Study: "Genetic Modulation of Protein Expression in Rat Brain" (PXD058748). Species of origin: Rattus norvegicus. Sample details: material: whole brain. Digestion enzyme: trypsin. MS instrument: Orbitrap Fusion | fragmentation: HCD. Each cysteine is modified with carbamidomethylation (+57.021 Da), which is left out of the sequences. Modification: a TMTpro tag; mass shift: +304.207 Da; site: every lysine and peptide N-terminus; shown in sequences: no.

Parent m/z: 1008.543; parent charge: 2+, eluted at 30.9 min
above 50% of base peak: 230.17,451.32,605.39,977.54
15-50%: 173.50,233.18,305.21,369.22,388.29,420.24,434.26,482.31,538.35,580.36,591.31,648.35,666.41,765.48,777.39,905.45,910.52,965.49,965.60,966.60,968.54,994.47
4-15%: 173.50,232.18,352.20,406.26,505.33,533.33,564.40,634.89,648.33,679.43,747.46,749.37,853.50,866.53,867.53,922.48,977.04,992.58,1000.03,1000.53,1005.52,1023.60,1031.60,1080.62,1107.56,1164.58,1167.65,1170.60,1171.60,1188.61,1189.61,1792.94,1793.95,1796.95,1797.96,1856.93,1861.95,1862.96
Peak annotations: tag ion (305.21) | y1 (451.32) | y2 (580.36) | y3 (679.43) | y5 (853.50) | y6 (910.52) | precursor-NH3++ (1000.03) | precursor-NH3++ M+1 (1000.53) | y7 (1023.60) | y8 (1080.62) | y9 (1167.65)
Interpretation: NGNGTTSGIGSSVEK
Conf.: 99%
Lower-ranked matches: none in contention
PTMs: only the fixed ones
Chemical formula: C71[13C]14H144N20[15N]4O31
Theoretical neutral mass: 2015.0780 Da
Matched intensity: 21%
Backbone bonds with an ion: 8 of 14
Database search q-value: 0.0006
Order not fixed by the main ion series: N1-T6